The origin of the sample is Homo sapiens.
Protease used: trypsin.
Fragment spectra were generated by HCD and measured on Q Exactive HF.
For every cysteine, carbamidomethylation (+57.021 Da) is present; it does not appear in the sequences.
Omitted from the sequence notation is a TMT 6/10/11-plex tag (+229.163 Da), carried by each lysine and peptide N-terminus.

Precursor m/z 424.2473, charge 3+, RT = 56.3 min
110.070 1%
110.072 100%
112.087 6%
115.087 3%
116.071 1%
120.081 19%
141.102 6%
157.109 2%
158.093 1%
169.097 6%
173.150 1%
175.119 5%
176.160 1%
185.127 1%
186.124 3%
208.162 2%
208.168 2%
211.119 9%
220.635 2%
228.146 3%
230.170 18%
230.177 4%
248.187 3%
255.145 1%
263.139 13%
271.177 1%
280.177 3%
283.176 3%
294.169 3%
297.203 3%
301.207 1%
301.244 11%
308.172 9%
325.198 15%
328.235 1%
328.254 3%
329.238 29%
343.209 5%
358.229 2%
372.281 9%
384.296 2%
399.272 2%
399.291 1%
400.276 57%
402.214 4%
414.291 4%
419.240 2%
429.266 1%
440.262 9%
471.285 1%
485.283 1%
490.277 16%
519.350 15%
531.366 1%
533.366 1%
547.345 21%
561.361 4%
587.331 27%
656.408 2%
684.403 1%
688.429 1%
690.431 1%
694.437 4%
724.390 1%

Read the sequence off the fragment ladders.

Neutral mass 1269.720 Da (precursor m/z 424.2473, 3+).

y series, C-terminal residue first, counted from water plus a proton (19.018):
y2 263.139: +244.121 = a gap that could be F + P, or L/I + M
y3 419.240: +156.101 = R
y4 490.277: +71.037 = A
y5 587.331: +97.054 = P
y6 724.390: +137.059 = H
Beyond the last y ion, up to the whole peptide (MH+): 546.34 = a stretch that the mass alone does not identify

b series, N-terminal end first, starting from the mass of a proton (1.007):
b1 329.238: +328.231 = V with the terminal +229.16
b2 400.276: +71.038 = A
b3 547.345: +147.069 = F
b4 684.403: +137.058 = H

Combined: VAFHPAR[gap 244.121]. These steps give only the mass of each gap.

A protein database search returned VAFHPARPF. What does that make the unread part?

244.121 = PF (calculated 244.121)
Peptide mass: 1269.719 Da (calculated).

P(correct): 0.99
Fragment assignments: 110.072 H immonium, 400.276 b2, 329.238 b1, 587.331 y5, 547.345 b3, 120.081 F immonium, 230.170 tag ion, 490.277 y4, 519.350 a3, 325.198 internal PAR, 263.139 y2, 301.244 a1, 372.281 a2, 169.097 internal PA, 112.087 R-17 immonium, 141.102 internal PA-28, 402.214 y3-17, 294.169 y5^2, 228.146 internal AR, 419.240 y3, 656.408 a4, 724.390 y6, 684.403 b4